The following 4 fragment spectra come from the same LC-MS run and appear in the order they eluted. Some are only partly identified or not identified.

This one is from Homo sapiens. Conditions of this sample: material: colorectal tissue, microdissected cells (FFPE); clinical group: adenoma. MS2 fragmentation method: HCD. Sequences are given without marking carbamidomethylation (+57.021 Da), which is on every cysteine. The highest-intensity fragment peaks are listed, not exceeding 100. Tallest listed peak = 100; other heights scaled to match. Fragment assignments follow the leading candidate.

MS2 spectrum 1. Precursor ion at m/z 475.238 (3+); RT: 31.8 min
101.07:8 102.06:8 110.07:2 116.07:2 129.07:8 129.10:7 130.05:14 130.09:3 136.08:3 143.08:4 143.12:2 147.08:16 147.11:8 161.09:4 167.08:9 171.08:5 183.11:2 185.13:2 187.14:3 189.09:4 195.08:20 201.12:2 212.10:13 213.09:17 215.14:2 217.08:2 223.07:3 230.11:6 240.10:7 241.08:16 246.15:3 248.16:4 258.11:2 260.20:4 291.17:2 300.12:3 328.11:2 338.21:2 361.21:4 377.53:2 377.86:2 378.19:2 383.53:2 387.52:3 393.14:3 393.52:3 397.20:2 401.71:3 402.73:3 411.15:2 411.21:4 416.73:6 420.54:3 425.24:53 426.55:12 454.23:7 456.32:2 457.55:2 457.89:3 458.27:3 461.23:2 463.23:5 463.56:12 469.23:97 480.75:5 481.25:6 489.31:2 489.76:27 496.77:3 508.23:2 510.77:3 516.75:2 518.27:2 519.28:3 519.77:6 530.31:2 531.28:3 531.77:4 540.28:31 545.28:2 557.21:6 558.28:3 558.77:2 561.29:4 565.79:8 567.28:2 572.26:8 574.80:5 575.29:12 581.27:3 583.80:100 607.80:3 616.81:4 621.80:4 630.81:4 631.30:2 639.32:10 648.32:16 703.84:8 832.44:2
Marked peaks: 147.08 -> y1 +Q, 246.15 -> y2 +V, 530.31 -> y4 +RQ, 425.24 -> y6 2+ +YR, 489.76 -> y7 2+ +E, 540.28 -> y8 2+ +T, 583.80 -> y9 2+ +S, 648.32 -> y10 2+ +E, 258.11 -> b2 +QE, 639.32 -> b10 2+, 129.07 -> y1-H2O, 130.05 -> y1-NH3, 832.44 -> y6-NH3, 416.73 -> y6-NH3 2+, 480.75 -> y7-H2O 2+, 481.25 -> y7-NH3 2+, 531.28 -> y8-H2O 2+, 531.77 -> y8-NH3 2+, 574.80 -> y9-H2O 2+, 575.29 -> y9-NH3 2+, 240.10 -> b2-H2O, 241.08 -> b2-NH3, 328.11 -> b3-NH3, 516.75 -> b8-H2O 2+, 581.27 -> b9-NH3 2+, 630.81 -> b10-NH3 2+, 101.07 -> a1, 230.11 -> a2, 469.23 -> precursor-H2O 3+, 161.09 -> internal-ST-CO, 171.08 -> internal-ST-H2O, 189.09 -> internal-ST, 217.08 -> internal-ES, 102.06 -> E immonium, 136.08 -> Y immonium
Candidate: QESTEYRRQVQ
How sure: 0.99
Not ruled out: nothing close
Taxon: Homo sapiens

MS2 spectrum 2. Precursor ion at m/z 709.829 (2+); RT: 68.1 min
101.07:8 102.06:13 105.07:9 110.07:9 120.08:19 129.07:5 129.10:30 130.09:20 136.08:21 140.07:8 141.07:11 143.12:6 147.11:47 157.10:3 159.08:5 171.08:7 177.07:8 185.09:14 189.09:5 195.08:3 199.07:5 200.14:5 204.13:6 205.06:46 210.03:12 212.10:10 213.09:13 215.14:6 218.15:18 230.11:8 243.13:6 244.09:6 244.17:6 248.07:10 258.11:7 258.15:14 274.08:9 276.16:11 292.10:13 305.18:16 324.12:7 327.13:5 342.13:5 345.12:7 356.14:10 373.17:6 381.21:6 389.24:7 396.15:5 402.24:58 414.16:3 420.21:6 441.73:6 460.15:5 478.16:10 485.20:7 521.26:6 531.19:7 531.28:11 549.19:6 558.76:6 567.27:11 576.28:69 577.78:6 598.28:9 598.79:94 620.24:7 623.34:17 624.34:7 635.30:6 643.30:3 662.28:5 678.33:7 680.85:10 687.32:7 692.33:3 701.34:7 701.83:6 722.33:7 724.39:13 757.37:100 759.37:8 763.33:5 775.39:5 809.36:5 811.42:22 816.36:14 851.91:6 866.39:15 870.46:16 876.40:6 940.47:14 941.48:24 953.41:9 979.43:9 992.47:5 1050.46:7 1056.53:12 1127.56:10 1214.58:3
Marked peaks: 147.11 -> y1 +K, 218.15 -> y2 +A, 305.18 -> y3 +S, 402.24 -> y4 +P, 531.28 -> y5 +E, 757.37 -> y7 +PE, 870.46 -> y8 +L, 941.48 -> y9 +A, 1056.53 -> y10 +D, 1127.56 -> y11 +A, 1214.58 -> y12 +S, 205.06 -> b2 +M[+15.9949]G, 292.10 -> b3 +S, 478.16 -> b5 +AD, 549.19 -> b6 +A, 662.28 -> b7 +L, 129.10 -> y1-H2O, 130.09 -> y1-NH3, 200.14 -> y2-H2O, 643.30 -> y6-NH3, 598.79 -> y12-H2O 2+, 141.07 -> b2-CH4SO, 274.08 -> b3-H2O, 345.12 -> b4-H2O, 414.16 -> b5-CH4SO, 460.15 -> b5-H2O, 485.20 -> b6-CH4SO, 531.19 -> b6-H2O, 598.28 -> b7-CH4SO, 177.07 -> a2, 157.10 -> internal-PS-CO, 159.08 -> internal-SA, 185.09 -> internal-PS, 258.11 -> internal-ADA, 356.14 -> internal-PEE, 102.06 -> E immonium
Candidate: M[+15.9949]GSADALPEEPSAK
How sure: 0.99
Not ruled out: nothing close
Taxon: Homo sapiens

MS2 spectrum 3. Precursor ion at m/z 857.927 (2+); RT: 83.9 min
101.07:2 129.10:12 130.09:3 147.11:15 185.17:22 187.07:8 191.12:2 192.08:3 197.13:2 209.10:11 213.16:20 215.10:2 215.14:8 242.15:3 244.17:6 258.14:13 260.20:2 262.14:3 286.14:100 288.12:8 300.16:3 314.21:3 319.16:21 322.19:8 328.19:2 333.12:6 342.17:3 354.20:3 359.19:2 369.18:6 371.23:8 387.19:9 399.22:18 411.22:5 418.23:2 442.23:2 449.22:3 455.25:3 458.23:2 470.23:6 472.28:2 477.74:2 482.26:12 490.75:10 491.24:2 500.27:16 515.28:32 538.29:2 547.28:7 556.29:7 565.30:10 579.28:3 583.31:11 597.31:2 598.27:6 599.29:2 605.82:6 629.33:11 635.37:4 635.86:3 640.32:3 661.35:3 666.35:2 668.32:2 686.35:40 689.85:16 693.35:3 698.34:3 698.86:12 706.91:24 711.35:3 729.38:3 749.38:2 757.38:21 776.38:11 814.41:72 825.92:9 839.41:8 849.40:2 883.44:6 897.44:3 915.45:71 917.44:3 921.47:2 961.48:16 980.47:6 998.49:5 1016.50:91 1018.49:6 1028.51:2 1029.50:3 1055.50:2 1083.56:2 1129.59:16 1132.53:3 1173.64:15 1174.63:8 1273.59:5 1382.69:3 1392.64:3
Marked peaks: 147.11 -> y1 +K, 262.14 -> y2 +D, 319.16 -> y3 +G, 418.23 -> y4 +V, 515.28 -> y5 +P, 629.33 -> y6 +N, 686.35 -> y7 +G, 757.38 -> y8 +A, 814.41 -> y9 +G, 915.45 -> y10 +T, 458.23 -> y10 2+, 1016.50 -> y11 +T, 1129.59 -> y12 +L, 565.30 -> y12 2+, 698.86 -> b14 2+, 129.10 -> y1-H2O, 130.09 -> y1-NH3, 897.44 -> y10-H2O, 449.22 -> y10-H2O 2+, 998.49 -> y11-H2O, 556.29 -> y12-H2O 2+, 605.82 -> y13-H2O 2+, 442.23 -> b8-H2O 2+, 640.32 -> b13-H2O 2+, 689.85 -> b14-H2O 2+, 185.17 -> internal-VL-CO, 187.07 -> internal-AD, 197.13 -> internal-PV, 213.16 -> internal-VL, 215.10 -> internal-DV, 215.14 -> internal-LT, 286.14 -> internal-ADV, 314.21 -> internal-VLT, 328.19 -> internal-DVL, 369.18 -> internal-PVGD, 399.22 -> internal-ADVL
Candidate: [+43.0058]-Q[+0.9840]KADVLTTGAGNPVGDK
How sure: 0.60
Not ruled out: [+43.0058]-QKADVLTTGAGNPVGDK isolated at M+1, probability 0.15; Q[+0.9840]K[+43.0058]ADVLTTGAGNPVGDK, probability 0.10
Taxon: Homo sapiens

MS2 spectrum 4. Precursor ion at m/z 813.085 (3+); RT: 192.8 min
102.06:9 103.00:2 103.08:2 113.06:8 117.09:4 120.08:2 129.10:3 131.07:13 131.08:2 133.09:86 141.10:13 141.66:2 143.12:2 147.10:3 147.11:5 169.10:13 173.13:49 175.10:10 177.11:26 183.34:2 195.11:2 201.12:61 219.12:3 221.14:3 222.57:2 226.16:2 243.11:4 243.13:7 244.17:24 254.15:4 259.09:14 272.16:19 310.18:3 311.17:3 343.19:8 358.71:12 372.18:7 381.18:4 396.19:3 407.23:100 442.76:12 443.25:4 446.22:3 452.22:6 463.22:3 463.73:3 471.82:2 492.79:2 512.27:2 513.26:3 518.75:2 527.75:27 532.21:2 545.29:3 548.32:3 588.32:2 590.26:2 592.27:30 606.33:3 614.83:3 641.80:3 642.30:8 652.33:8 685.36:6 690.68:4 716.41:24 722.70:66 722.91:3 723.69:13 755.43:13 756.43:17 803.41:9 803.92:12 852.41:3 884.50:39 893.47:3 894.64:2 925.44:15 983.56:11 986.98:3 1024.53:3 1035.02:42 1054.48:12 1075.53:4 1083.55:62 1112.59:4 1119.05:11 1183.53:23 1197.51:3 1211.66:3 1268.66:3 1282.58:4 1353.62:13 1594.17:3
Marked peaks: 147.11 -> y1 +K, 548.32 -> y5, 310.18 -> y6 2+ +A, 716.41 -> y7 +P, 358.71 -> y7 2+, 407.23 -> y8 2+ +P, 884.50 -> y9 +A, 442.76 -> y9 2+, 983.56 -> y10 +V, 1112.59 -> y11 +E, 893.47 -> y17 2+, 1035.02 -> y20 2+ +PGE, 1083.55 -> y21 2+ +P, 722.70 -> y21 3+, 1119.05 -> y22 2+ +A, 201.12 -> b2 +SL, 272.16 -> b3 +A, 652.33 -> b7, 129.10 -> y1-H2O, 254.15 -> b3-H2O, 173.13 -> a2, 244.17 -> a3, 141.10 -> internal-AP-CO, 169.10 -> internal-AP, 195.11 -> internal-PP, 243.13 -> internal-LE, 259.09 -> internal-EE, 372.18 -> internal-LEE, 381.18 -> internal-PPGE, 452.22 -> internal-PPGEA, 532.21 -> internal-CLEE, 102.06 -> E immonium
Candidate: SLAPPGEASLCLEEVAPPASGTRK
How sure: 0.99
Not ruled out: nothing close
Taxon: Homo sapiens